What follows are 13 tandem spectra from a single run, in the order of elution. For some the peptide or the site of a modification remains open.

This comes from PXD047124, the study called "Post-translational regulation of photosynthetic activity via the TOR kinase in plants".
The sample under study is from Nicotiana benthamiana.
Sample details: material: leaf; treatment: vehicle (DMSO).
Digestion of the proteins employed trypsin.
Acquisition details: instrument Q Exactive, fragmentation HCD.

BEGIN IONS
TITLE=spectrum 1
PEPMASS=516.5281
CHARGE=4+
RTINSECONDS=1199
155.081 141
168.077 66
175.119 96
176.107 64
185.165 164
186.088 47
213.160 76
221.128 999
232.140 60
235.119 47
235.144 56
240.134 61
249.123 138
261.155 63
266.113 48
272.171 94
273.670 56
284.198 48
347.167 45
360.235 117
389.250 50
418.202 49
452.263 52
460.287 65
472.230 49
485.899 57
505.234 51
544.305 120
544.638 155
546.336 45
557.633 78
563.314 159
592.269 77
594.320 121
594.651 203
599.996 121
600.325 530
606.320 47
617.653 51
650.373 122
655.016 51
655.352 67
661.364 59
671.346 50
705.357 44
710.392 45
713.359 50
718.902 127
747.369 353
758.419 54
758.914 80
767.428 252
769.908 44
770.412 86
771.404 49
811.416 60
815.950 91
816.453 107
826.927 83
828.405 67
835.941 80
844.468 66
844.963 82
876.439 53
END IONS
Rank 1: VIVEKPFGRDSESSAALTR via the M+1 peak - likely
Precursor neutral mass: 2062.083 Da (M+1 peak)
Peak labels: y1 (175.119), y3 (389.250), y4 (460.287), y14^2 (747.369), y15^2 (811.416), y18^3 (655.016), b2 (213.160), b11-NH3^2 (606.320), a2 (185.165), y18^3+i (655.352)

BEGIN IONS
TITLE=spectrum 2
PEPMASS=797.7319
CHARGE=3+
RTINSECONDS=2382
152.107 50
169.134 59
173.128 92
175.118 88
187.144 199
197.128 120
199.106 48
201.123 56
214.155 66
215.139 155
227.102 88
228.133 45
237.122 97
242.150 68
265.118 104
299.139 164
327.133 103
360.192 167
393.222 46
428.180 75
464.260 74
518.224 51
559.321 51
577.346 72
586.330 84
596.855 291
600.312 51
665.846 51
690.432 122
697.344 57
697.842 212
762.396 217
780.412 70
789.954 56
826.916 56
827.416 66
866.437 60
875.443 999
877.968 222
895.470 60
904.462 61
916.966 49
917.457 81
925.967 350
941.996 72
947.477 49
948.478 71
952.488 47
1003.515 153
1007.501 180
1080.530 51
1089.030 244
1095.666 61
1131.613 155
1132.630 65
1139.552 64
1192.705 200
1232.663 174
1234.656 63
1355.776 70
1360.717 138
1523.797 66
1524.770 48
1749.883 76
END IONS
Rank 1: LTYYTPEYQTKDTD(-h2o)ILAAFR - long shot; alternatively LTYYTPEYQTKD(-h2o)TDILAAFR - long shot; alternatively LTYYTPEYQTKDT(-h2o)DILAAFR - long shot
The site of the modification is ambiguous.
Precursor neutral mass: 2390.174 Da
Peak labels (best match): y1 (175.118), y3 (393.222), y4 (464.260), y5 (577.346), y6 (690.432), y9 (1003.515), y10 (1131.613), y11 (1232.663), y12 (1360.717), y13 (1523.797), y13^2 (762.396), y14^2 (826.916), y15 (1749.883), y15^2 (875.443), y16^2 (925.967), y17^2 (1007.501), y18^2 (1089.030), y19^2 (1139.552), b2 (215.139), y15-H2O^2 (866.437), y16-H2O^2 (916.966), y16-NH3^2 (917.457), b2-H2O (197.128), b3-H2O (360.192), a2 (187.144), int. TP (199.106), int. PE (227.102), int. TY-CO (237.122), int. TY (265.118), int. YY-CO (299.139), int. YY (327.133), int. TYY (428.180), int. PEYQ (518.224), y14^2+i (827.416)

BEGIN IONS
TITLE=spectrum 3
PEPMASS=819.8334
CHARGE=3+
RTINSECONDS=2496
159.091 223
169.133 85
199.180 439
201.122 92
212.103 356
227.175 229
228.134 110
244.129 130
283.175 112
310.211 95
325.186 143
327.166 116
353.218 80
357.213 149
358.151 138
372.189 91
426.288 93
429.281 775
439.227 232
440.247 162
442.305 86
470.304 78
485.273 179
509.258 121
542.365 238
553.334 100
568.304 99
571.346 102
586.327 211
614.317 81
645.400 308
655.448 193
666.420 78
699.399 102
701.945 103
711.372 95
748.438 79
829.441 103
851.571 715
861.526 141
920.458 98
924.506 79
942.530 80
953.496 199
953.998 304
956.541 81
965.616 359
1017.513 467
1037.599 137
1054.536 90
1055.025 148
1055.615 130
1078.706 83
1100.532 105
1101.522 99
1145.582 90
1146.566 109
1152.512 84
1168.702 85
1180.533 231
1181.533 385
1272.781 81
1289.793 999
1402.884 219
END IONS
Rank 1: LLSGVTIASGGVLPNINPVLLPK(cam)K - likely
Precursor neutral mass: 2456.478 Da
Peak labels: y3 (429.281), y4 (542.365), y5 (655.448), y7 (851.571), y7^2 (426.288), y8 (965.616), y9 (1078.706), y11 (1289.793), y11^2 (645.400), y12 (1402.884), y12^2 (701.945), b2 (227.175), b5 (470.304), b6 (571.346), b11 (956.541), b12 (1055.615), b13 (1168.702), y11-NH3 (1272.781), b4-H2O (353.218), b6-H2O (553.334), b7-H2O (666.420), b12-H2O (1037.599), a2 (199.180), a5 (442.305), int. LS (201.122), int. PN (212.103), int. NI (228.134), int. SGV (244.129), int. PK(cam) (283.175), int. VLP (310.211), int. LPN (325.186), int. LSGV (357.213), int. PNIN (439.227)

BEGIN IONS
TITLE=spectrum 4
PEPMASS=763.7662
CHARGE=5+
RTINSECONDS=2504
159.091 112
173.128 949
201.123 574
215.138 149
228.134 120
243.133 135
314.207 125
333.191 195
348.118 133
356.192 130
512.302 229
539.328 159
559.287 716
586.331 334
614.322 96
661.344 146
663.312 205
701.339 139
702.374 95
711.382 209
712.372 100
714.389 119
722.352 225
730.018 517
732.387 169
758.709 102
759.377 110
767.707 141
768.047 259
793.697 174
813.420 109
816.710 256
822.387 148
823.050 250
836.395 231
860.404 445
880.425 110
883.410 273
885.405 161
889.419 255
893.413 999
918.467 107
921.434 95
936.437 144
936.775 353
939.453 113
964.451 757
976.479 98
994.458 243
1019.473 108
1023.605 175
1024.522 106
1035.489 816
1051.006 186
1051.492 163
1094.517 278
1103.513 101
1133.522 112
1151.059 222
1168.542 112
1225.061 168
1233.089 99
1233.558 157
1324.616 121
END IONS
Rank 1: SLLEEEAARIGGANHSHATQDLYDSIAAGNYPEWK via the M+1 peak - very likely; alternatively SLLEEEAARIGGAN(deam)HSHATQDLYDSIAAGNYPEWK - long shot
A deamidated peptide is hard to tell from a heavier isotope of the unmodified one.
Elemental formula: C166H249N47O57
Monoisotopic mass: 3812.8030 Da
Bonds covered: 15 of 34
Precursor neutral mass: 3813.795 Da (M+1 peak)
Order not fixed by the main ion series: S1-L2, A7-H15, S16-D21, Y23-D24, P32-E33, W34-K35
Peak labels (best match): y2 (333.191), y4 (559.287), y5 (722.352), y6 (836.395), y7 (893.413), y8 (964.451), y9 (1035.489), y20^2 (1133.522), b2 (201.123), b3 (314.207), b6 (701.339), b21^2 (1094.517), b21^3 (730.018), b22^2 (1151.059), b22^3 (767.707), b24^3 (860.404), b25^3 (889.419), b25-H2O^2 (1324.616), a2 (173.128), int. LE-CO (215.138), int. IGG (228.134), int. LE (243.133), immonium W (159.091), b22^3+i (768.047)

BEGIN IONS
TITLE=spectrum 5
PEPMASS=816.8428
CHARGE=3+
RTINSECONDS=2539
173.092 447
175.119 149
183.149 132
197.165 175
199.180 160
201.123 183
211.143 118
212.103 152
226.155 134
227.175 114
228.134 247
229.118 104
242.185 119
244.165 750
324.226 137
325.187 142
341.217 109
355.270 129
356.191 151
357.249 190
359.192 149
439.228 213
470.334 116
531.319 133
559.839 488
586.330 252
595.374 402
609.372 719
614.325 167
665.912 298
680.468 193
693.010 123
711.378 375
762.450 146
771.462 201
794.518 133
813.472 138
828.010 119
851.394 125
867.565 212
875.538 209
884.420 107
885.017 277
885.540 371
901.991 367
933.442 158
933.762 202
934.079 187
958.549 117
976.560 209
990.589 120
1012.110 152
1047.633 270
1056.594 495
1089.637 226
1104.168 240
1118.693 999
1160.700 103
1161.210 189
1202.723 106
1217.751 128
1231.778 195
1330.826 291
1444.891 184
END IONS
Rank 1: KLLAGVTIAHGGVLPNINPILLPK - near certain
Elemental formula: C115H198N30O28
Monoisotopic mass: 2447.4992 Da
Bonds covered: 17 of 23
Precursor neutral mass: 2447.507 Da
Peptide ends: one end was not made by the enzyme
Order not fixed by the main ion series: G5-V6, T7-A9, P15-N16, P19-I20, P23-K24
Peak labels: y2 (244.165), y3 (357.249), y4 (470.334), y6 (680.468), y7 (794.518), y10 (1118.693), y11 (1231.778), y14 (1444.891), y18^2 (934.079), y20^2 (1012.110), y21^2 (1047.633), y22^2 (1104.168), y23^2 (1160.700), b2 (242.185), b3 (355.270), b9 (867.565), b11^2 (531.319), b12^2 (559.839), b13 (1217.751), b13^2 (609.372), b14 (1330.826), b14^2 (665.912), b16^2 (771.462), b17^2 (828.010), b18^2 (885.017), y2-H2O (226.155), b16-H2O^2 (762.450), int. LP-CO (183.149), int. LL-CO (199.180), int. VT (201.123), int. LP (211.143), int. PN (212.103), int. LL (227.175), int. NI (228.134), int. PIL (324.226), int. LPN (325.187), int. LAGV (341.217), int. PNIN (439.228), y23^2+i (1161.210)

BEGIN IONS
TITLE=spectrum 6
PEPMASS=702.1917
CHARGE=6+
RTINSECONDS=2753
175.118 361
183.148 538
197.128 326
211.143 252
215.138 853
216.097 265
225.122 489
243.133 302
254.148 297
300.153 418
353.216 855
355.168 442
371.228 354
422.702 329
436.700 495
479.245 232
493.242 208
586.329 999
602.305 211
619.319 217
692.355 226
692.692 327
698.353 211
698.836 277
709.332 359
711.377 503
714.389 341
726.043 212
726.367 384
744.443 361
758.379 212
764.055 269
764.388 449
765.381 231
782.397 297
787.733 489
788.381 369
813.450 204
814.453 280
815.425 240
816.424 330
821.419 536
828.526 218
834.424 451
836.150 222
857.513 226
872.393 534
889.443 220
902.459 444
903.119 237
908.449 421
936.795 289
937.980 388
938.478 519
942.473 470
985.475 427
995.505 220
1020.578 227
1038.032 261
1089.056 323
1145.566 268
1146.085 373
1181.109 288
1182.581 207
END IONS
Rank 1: ELGVPIVM(ox)HDYLTGGFTANTSLAHYC(cam)RDNGLLLHIHR via the M+1 peak - likely; alternatively ELGVPIVMH(ox)DYLTGGFTANTSLAHYC(cam)RDNGLLLHIHR via the M+1 peak - long shot
The site of the modification is ambiguous.
Protein match: Ribulose bisphosphate carboxylase large chain (rbcL, Q3C1J4)
Precursor neutral mass: 4207.107 Da (M+1 peak)
Peak labels (best match): y1 (175.118), y14^2 (902.459), y15^2 (937.980), y17^2 (1038.032), y18^3 (726.043), y19^2 (1145.566), y19^3 (764.055), y20^2 (1181.109), y20^3 (787.733), y21^3 (821.419), y23^3 (889.443), y24^3 (908.449), b2 (243.133), b3 (300.153), b12^2 (692.355), b2-H2O (225.122), a2 (215.138), int. TGG (216.097), int. GVP (254.148), int. PIVM(ox)HD (709.332), y19^3+i (764.388), y15^2+i (938.478)

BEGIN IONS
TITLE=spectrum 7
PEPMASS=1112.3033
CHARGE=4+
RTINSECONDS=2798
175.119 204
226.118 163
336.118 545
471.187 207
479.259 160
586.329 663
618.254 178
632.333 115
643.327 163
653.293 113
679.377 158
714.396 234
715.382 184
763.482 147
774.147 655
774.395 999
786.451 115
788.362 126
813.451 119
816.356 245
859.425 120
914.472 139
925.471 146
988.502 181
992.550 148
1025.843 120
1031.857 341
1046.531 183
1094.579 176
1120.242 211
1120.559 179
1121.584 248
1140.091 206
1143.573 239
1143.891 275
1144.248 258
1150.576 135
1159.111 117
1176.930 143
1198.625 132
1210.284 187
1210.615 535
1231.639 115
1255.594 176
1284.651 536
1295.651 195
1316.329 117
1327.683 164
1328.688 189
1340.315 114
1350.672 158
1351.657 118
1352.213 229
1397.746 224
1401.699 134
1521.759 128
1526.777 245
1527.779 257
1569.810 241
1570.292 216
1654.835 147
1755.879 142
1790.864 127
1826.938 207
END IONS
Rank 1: YGDYFGITVAGYPEAHPDVIPANGIATQEIYENDLAYLKR via the M+2 peak - very likely
Elemental formula: C204H299N49O63
Monoisotopic mass: 4443.1699 Da
Bonds covered: 16 of 39
Precursor neutral mass: 4445.184 Da (M+2 peak)
Order not fixed by the main ion series: Y1-D3, Y4-I7, T8-V9, A10-Y12, P13-H16, P17-I20, P21-I25, N33-D34, L35-K39
Peak labels: y1 (175.119), y6 (763.482), y8 (992.550), y9 (1121.584), y10 (1284.651), y11 (1397.746), y12 (1526.777), y13 (1654.835), y14 (1755.879), y15 (1826.938), y20^2 (1140.091), y24^2 (1352.213), y28^3 (1046.531), y31^3 (1143.573), y33^3 (1210.284), b3 (336.118), b7 (816.356), a7 (788.362), y33^3+i (1210.615), y12+i (1527.779)

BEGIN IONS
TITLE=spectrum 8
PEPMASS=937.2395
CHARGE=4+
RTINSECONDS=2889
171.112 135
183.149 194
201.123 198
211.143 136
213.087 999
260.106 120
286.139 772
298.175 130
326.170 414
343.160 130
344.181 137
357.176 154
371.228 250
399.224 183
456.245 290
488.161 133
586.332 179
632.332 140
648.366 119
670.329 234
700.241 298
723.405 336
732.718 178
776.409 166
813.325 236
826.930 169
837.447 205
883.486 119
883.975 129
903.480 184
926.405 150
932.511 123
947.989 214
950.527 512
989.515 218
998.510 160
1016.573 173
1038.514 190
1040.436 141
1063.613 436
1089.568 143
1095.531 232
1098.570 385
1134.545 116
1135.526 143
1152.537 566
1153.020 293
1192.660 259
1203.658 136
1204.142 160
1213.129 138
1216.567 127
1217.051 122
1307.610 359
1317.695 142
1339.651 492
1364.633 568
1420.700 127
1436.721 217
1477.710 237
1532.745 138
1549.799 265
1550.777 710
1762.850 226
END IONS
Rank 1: RQPVGPKPGFMVEGATLETVTPIPYDVVNDLKGGY via the M+1 peak - toss-up
Precursor neutral mass: 3744.929 Da (M+1 peak)
Peak labels: y12 (1339.651), y12^2 (670.329), y14 (1549.799), b11^3 (399.224), b15^2 (776.409), b16^2 (826.930), b17^2 (883.486), b18^2 (947.989), b18^3 (632.332), b19^2 (998.510), b21^2 (1098.570), b21^3 (732.718), b23^2 (1203.658), y14-NH3 (1532.745), y19-NH3^2 (1038.514), b19-H2O^2 (989.515), b21-H2O^2 (1089.568), int. VEG (286.139), int. VTP (298.175), int. TLE-H2O (326.170), int. NDL (343.160), int. TLE (344.181), int. VEGA (357.176)

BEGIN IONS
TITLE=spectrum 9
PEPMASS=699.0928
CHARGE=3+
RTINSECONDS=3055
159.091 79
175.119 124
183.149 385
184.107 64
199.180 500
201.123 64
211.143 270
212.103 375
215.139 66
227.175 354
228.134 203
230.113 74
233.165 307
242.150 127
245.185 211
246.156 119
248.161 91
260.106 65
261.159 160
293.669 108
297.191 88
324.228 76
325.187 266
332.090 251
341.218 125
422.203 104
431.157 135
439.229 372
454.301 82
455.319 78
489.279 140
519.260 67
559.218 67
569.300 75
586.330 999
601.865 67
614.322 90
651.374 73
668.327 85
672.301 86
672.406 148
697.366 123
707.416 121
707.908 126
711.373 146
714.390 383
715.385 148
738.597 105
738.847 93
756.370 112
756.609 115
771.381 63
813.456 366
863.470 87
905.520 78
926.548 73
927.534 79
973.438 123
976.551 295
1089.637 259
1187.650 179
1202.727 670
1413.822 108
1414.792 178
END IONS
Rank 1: LLAGVTIAHGGVLPNINPILL - very likely
Elemental formula: C98H167N25O25
Monoisotopic mass: 2094.2565 Da
Bonds covered: 7 of 20
Precursor neutral mass: 2094.257 Da
Peptide ends: one end was not made by the enzyme
Order not fixed by the main ion series: A3-V5, T6-V12, P14-N15, I16-N17, P18-I19
Peak labels: y2 (245.185), y4 (455.319), b2 (227.175), b5 (454.301), b12 (1089.637), b13 (1202.727), b13^2 (601.865), b15 (1413.822), b15^2 (707.416), a2 (199.180), int. AGV (228.134), int. LAG (242.150), int. PIL (324.228), int. LPN (325.187), int. LAGV (341.218), int. PNIN (439.229)

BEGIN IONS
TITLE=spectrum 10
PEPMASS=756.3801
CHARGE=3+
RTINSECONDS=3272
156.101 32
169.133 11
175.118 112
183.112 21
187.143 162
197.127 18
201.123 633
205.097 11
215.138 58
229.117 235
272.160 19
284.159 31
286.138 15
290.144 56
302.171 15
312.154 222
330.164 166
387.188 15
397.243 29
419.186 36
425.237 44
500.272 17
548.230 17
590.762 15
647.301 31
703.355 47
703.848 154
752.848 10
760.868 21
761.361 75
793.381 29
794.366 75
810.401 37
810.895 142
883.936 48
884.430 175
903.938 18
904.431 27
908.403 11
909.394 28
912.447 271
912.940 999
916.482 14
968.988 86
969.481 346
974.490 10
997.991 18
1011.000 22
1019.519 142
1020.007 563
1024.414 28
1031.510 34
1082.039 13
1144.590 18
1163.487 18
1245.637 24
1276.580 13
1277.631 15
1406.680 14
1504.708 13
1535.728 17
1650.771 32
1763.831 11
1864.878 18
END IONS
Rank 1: DITLGFVDLLRDDFVEQ(deam)DR - near certain
Elemental formula: C100H155N25O35
Monoisotopic mass: 2266.1117 Da
Bonds covered: 16 of 18
Precursor neutral mass: 2266.118 Da
Order not fixed by the main ion series: D1-I2
Peak labels: y1 (175.118), y2 (290.144), y3 (419.186), y4 (548.230), y5 (647.301), y6 (794.366), y7 (909.394), y8 (1024.414), y9^2 (590.762), y11 (1406.680), y11^2 (703.848), y12^2 (761.361), y13^2 (810.895), y14^2 (884.430), y15^2 (912.940), y16^2 (969.481), y17^2 (1020.007), b2 (229.117), b3 (330.164), b5 (500.272), y9-NH3 (1163.487), y10-NH3 (1276.580), y12-NH3^2 (752.848), y15-H2O^2 (903.938), y15-NH3^2 (904.431), y17-H2O^2 (1011.000), b3-H2O (312.154), b4-H2O (425.237), a2 (201.123), a3 (302.171), int. IT-CO (187.143), int. IT-H2O (197.127), int. GF (205.097), int. IT (215.138), int. TLG (272.160)

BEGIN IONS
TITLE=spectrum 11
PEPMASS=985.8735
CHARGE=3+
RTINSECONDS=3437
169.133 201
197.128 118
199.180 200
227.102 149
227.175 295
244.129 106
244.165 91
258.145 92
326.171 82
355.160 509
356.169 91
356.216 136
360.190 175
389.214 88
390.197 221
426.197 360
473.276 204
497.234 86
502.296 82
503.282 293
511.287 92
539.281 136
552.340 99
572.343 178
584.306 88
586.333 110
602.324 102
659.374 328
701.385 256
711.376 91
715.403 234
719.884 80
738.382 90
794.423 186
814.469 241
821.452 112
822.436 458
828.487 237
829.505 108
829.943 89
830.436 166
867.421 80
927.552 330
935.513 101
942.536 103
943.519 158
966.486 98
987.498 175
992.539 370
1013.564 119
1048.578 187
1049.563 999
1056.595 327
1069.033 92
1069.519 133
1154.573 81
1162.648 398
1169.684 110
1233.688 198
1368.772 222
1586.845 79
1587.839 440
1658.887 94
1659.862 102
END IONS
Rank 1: LLEPVYLVEIQAPEQALGGIYGVLNQ(deam)K - likely; alternatively LLEPVYLVEIQAPEQALGGIYGVLN(deam)QK - long shot
The site of the modification is ambiguous.
Precursor neutral mass: 2954.599 Da
Peak labels (best match): y3 (390.197), y4 (503.282), y6 (659.374), y7 (822.436), y8 (935.513), y9 (992.539), y10 (1049.563), y11 (1162.648), y12 (1233.688), y15 (1587.839), y15^2 (794.423), y16 (1658.887), y16^2 (829.943), b2 (227.175), b3 (356.216), b5 (552.340), b6 (715.403), b7 (828.487), b8 (927.552), b9 (1056.595), b10 (1169.684), b12 (1368.772), y2-H2O (258.145), a2 (199.180), int. PV-CO (169.133), int. PV (197.128), int. EP (227.102), int. EPV (326.171), int. PEQ (355.160), int. PVY (360.190), int. QAPE (426.197), int. PVYL (473.276), int. PEQAL (539.281), int. PVYLV (572.343), int. PVYLVE (701.385)

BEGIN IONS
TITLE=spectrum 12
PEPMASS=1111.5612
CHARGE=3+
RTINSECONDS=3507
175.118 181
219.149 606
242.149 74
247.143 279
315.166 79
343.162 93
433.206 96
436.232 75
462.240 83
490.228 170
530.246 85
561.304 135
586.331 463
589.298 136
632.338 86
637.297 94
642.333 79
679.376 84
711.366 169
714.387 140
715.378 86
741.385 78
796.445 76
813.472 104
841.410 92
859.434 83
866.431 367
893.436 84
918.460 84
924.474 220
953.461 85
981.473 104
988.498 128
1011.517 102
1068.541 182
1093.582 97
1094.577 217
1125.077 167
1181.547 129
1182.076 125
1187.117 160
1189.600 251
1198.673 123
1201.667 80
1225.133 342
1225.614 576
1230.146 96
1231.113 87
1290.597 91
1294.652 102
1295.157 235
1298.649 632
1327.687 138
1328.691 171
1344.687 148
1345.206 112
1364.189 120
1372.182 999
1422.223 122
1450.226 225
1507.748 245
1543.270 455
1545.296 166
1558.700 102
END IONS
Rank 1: FVADGVFFAELNEVLTRELAEDGYSGVEVR via the M+1 peak - near certain
Elemental formula: C150H227N37O49
Monoisotopic mass: 3330.6408 Da
Bonds covered: 16 of 29
Precursor neutral mass: 3331.662 Da (M+1 peak)
Order not fixed by the main ion series: F1-V2, E13-E18, A20-E21, G23-V29
Peak labels: y1 (175.118), y8 (866.431), y9 (981.473), y11 (1181.547), y12 (1294.652), y18^2 (1011.517), y19^2 (1068.541), y20^2 (1125.077), y21^2 (1189.600), y22^2 (1225.133), y23^2 (1298.649), y24^2 (1372.182), y26^2 (1450.226), y27^2 (1507.748), y28^2 (1543.270), b2 (247.143), b4 (433.206), b5 (490.228), b6 (589.298), y6-NH3^2 (315.166), a2 (219.149), a6 (561.304), int. NEV (343.162)

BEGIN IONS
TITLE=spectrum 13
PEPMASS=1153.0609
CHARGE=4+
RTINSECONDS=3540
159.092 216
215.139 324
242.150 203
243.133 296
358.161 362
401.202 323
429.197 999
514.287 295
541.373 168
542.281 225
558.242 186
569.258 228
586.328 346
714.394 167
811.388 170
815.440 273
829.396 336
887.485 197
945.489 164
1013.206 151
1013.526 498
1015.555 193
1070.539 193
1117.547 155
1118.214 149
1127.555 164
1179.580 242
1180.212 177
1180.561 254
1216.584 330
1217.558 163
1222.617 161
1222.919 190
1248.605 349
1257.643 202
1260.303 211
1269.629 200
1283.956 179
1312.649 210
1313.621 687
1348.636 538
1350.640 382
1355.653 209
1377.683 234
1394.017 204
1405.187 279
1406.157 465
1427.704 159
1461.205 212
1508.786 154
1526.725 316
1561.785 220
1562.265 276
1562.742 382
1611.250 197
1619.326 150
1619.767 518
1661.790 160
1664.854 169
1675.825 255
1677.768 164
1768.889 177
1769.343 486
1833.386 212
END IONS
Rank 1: IEDAIESAIQWLDAN(deam)QLAESDEFEDKMKELESIC(cam)NPIIAK via the M+2 peak - likely; alternatively IEDAIESAIQWLDANQ(deam)LAESDEFEDKMKELESIC(cam)NPIIAK via the M+2 peak - long shot
Protein match: HSP70 (HSP70, A0A1W5XFS7)
Precursor neutral mass: 4608.214 Da (M+2 peak)
Peak labels (best match): y5 (541.373), y7 (815.440), y9 (1015.555), y15^2 (887.485), y21^2 (1248.605), y23^2 (1348.636), y24^2 (1405.187), y26^2 (1526.725), y27^2 (1562.265), y28^2 (1619.767), y30^2 (1769.343), y31^2 (1833.386), y33^3 (1283.956), b2 (243.133), b3 (358.161), b4 (429.197), b5 (542.281), b8 (829.396), b10 (1070.539), b28^2 (1611.250), b8-H2O (811.388), a2 (215.139), a4 (401.202), a5 (514.287), int. IQ (242.150), immonium W (159.092)